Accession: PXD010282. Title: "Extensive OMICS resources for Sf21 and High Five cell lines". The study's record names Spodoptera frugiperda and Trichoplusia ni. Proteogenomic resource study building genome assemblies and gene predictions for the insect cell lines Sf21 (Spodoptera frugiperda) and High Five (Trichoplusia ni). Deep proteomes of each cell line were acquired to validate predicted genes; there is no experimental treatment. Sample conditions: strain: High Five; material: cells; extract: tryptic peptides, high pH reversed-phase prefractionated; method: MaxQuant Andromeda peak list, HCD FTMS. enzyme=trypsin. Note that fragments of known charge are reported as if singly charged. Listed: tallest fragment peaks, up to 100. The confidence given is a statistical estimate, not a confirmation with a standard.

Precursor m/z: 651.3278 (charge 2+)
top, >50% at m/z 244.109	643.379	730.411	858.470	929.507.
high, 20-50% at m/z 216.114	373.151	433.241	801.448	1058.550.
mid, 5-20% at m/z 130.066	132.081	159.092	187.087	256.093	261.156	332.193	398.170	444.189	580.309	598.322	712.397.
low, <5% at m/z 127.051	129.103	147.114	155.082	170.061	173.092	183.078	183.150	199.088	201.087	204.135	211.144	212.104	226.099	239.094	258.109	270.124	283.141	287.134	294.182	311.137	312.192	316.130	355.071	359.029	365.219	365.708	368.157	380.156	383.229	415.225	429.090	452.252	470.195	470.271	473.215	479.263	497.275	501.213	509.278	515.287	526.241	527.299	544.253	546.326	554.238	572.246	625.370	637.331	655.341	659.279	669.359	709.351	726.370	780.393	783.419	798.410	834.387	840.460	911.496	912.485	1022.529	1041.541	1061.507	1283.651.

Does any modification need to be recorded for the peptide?
Modifications to report: none.

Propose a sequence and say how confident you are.
* GWEAGASPLTAGGK (almost certain)

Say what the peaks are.
mz,ion
129.103,y1-H2O
147.114,y1
155.082,internal-TA-H2O
159.092,Imm-W
173.092,internal-TA
183.078,internal-EA-H2O
183.150,internal-PL-CO
201.087,internal-EA
204.135,y2
211.144,internal-PL
216.114,a2
226.099,b2-H2O
244.109,b2
258.109,internal-EAG
261.156,y3
287.134,internal-AGAS
294.182,internal-PLT-H2O
312.192,internal-PLT
316.130,internal-WE
332.193,y4
365.708,y8++
373.151,b3
383.229,internal-PLTA
433.241,y5
444.189,b4
473.215,a5
497.275,internal-PLTAGG
501.213,b5
544.253,a6
546.326,y6
554.238,b6-H2O
572.246,b6
625.370,y7-H2O
643.379,y7
659.279,b7
712.397,y8-H2O
730.411,y8
801.448,y9
840.460,y10-H2O
858.470,y10
911.496,y11-H2O
912.485,y11-NH3
929.507,y11
1058.550,y12